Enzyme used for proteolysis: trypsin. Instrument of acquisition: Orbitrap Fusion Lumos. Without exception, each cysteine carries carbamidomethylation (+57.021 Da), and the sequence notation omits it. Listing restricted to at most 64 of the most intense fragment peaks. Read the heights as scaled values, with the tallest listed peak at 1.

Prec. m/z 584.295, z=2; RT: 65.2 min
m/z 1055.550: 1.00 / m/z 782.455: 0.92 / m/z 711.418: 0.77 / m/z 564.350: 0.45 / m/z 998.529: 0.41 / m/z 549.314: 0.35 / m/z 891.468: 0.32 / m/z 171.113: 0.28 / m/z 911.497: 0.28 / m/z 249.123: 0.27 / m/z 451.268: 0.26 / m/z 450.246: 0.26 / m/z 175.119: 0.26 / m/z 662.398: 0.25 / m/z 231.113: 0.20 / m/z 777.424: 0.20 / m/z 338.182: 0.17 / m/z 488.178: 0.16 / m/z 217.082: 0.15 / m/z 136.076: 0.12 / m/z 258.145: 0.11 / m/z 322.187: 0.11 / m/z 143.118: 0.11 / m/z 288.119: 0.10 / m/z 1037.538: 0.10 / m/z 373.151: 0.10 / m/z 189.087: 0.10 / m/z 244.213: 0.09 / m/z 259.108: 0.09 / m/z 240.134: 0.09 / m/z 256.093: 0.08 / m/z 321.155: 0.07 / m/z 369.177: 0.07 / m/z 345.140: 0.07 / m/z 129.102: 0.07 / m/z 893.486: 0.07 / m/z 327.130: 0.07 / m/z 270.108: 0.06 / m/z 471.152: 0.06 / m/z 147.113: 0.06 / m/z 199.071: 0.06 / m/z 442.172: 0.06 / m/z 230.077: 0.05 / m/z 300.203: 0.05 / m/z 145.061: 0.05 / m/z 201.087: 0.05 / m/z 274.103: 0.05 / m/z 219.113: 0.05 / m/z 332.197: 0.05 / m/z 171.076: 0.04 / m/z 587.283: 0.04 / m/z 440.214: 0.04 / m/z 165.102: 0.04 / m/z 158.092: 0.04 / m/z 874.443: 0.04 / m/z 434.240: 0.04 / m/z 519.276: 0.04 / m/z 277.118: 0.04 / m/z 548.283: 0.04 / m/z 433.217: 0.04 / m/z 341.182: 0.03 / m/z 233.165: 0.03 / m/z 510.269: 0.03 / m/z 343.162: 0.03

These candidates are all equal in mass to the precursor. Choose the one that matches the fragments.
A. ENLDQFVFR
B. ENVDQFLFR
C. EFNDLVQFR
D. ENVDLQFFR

Final answer: C, EFNDLVQFR.

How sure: confident
Annotation:
158.092,y1-17
175.119,y1
249.123,a2
259.108,b2-18
277.118,b2
322.187,y2
343.162,NDL internal
373.151,b3-18
433.217,y3-17
450.246,y3
488.178,b4-18
549.314,y4
662.398,y5
777.424,y6
874.443,y7-17
891.468,y7
Probable second peptide in the scan: LGSEAFIIYR [z=2] - b2 171.113, b3 258.145, y2 338.182, y3 451.268, y4 564.350, y5 711.418, y6 782.455, y7 911.497, y8 998.529, y9 1055.550